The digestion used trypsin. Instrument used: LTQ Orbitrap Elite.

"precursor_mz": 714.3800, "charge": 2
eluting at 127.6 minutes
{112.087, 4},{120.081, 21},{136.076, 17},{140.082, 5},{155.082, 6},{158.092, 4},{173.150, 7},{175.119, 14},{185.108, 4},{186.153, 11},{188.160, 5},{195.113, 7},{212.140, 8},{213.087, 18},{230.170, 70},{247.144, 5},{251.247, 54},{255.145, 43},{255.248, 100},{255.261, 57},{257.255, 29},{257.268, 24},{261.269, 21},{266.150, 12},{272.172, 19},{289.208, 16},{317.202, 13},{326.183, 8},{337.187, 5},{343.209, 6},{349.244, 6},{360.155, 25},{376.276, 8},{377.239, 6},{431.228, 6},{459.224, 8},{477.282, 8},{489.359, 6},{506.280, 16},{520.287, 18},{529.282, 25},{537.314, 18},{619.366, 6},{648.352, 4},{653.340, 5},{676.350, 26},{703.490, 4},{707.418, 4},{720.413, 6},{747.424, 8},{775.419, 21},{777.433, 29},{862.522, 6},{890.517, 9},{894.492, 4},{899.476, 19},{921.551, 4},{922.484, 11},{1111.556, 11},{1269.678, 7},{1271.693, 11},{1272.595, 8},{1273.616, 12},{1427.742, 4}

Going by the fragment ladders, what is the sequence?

Precursor m/z 714.3800, charge 2+, neutral mass 1426.745 Da.

For the y series, read from the C-terminus and start from water plus a proton (19.018):
y1 175.119: +156.101 = R
y2 272.172: +97.053 = P
y3 343.209: +71.037 = A
y5 653.340: +310.131 = maybe F + Y; order not shown
y7 899.476: +246.136 = maybe F + V; order not shown
y9 1111.556: +212.080 = maybe D + P; order not shown
What is left from the last y ion to MH+: 316.20 = S with the terminal +229.16

b ladder from the N-terminus, baseline proton = 1.007:
b1 317.202: +316.195 = S with the terminal +229.16
b3 529.282: +212.080 = maybe D + P; order not shown
b4 676.350: +147.068 = F
b5 775.419: +99.069 = V
b6 922.484: +147.065 = F

Joining the ladders at b 922.484 and y 343.209: 163.07 = Y

Putting the steps together: [+229.1629]-S[212.080]FVFYAPR. This is not a full sequence.

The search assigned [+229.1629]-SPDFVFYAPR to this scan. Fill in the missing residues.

212.080 = PD (calculated 212.080)
Calculated mass 1426.745 Da; observed 1426.745 Da.

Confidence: very strong
Identified fragments:
  112.087 immonium R-NH3
  120.081 immonium F
  136.076 immonium Y
  158.092 y1-NH3
  175.119 y1
  230.170 intact tag
  255.145 y2-NH3
  272.172 y2
  289.208 a1
  317.202 b1
  326.183 y3-NH3
  343.209 y3
  360.155 internal-PDF
  459.224 internal-PDFV
  529.282 b3
  648.352 a4
  653.340 y5
  676.350 b4
  747.424 a5
  775.419 b5
  894.492 a6
  899.476 y7
  922.484 b6
  1111.556 y9
  1427.742 p